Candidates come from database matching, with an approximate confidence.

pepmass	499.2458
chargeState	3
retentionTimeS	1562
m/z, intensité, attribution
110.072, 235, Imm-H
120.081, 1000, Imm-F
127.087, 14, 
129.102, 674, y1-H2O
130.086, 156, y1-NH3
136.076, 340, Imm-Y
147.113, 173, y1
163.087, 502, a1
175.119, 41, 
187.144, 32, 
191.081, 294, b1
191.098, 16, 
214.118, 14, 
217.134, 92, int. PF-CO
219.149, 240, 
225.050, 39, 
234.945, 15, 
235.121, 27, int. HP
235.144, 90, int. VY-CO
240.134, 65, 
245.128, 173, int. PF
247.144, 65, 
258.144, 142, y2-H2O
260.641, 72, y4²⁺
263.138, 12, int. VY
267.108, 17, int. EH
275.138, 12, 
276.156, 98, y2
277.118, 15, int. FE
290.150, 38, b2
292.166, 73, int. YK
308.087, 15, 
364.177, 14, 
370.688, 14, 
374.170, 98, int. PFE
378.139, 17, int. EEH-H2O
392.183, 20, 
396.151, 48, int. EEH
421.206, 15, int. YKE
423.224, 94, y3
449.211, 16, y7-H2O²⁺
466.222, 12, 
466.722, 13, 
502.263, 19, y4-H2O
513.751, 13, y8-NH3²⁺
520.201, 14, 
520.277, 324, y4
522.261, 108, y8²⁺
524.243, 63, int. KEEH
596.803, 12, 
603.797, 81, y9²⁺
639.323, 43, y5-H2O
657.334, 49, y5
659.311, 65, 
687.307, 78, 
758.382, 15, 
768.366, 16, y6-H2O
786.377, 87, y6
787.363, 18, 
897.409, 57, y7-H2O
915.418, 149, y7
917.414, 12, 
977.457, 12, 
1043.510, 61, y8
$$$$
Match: [Carbamyl]-FVYKEEHPFEK - 0.99
Modifications: carbamylation on the N-terminus | Calculated mass: 1494.7143 Da | Error: +0.8 ppm | Cleavages seen: 10 of 10 | Protein match: Gamma-aminobutyric acid receptor-associated protein (GABARAP, O95166) | Residues: 3-13 | Protein's organism: Homo sapiens | Measured neutral mass: 1494.716 Da

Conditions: The sample was obtained from Homo sapiens. Sample conditions: material: lung tissue; clinical group: lung squamous cell carcinoma tumor; method: label-free LC-MS/MS, Q Exactive, basic reversed-phase fractionation; fraction: bRPLC fraction 09. Proteins were proteolysed with trypsin. Fragmented using HCD.